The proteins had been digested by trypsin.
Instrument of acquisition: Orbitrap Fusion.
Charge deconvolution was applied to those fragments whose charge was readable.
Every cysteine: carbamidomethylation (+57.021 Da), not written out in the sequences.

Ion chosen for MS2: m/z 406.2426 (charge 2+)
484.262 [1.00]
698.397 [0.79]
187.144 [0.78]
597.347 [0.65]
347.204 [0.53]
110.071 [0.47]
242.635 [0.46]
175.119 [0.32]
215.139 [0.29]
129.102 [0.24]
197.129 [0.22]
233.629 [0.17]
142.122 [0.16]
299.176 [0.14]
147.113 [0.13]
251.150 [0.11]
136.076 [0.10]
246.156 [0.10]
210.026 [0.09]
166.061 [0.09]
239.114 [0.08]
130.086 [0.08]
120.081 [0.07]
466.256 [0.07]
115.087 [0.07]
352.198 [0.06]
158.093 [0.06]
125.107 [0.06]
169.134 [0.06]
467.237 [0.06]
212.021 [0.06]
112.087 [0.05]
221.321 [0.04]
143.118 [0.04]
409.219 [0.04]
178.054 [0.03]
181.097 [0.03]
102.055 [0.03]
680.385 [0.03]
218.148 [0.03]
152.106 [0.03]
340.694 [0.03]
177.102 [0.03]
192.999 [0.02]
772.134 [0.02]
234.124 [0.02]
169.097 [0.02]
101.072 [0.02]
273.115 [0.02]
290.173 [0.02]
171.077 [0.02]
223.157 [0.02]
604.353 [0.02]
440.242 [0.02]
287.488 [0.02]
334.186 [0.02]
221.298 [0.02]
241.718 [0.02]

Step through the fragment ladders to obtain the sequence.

The neutral mass of the precursor (m/z 406.2426, 2+) is 810.471 Da.

y ions: C-terminus first, starting mass water plus a proton (19.018):
y1 175.119: +156.101 = R
y2 246.156: +71.037 = A
y3 347.204: +101.048 = T
y4 484.262: +137.058 = H
y5 597.347: +113.085 = L/I
y6 698.397: +101.050 = T
Gap between the last y ion and the whole peptide (MH+): 113.08 = L/I

We match the spectrum to ITIHTAR, calculated mass 810.471 Da. The steps do not tell L from I, so the letters chosen there are not shown by the ladders.

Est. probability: 0.99
Interpreted peaks:
175.12 → y(1)
246.16 → y(2)
347.20 → y(3)
484.26 → y(4)
242.64 → y(4)^2
597.35 → y(5)
299.18 → y(5)^2
698.40 → y(6)
215.14 → b(2)
158.09 → y(1)-NH3
466.26 → y(4)-H2O
467.24 → y(4)-NH3
233.63 → y(4)-H2O^2
234.12 → y(4)-NH3^2
290.17 → y(5)-H2O^2
680.39 → y(6)-H2O
340.69 → y(6)-H2O^2
197.13 → b(2)-H2O
187.14 → a(2)
223.16 → int(IH-CO)
239.11 → int(HT)
251.15 → int(IH)
334.19 → int(TIH-H2O)
352.20 → int(TIH)
110.07 → H immonium
112.09 → R-NH3 immonium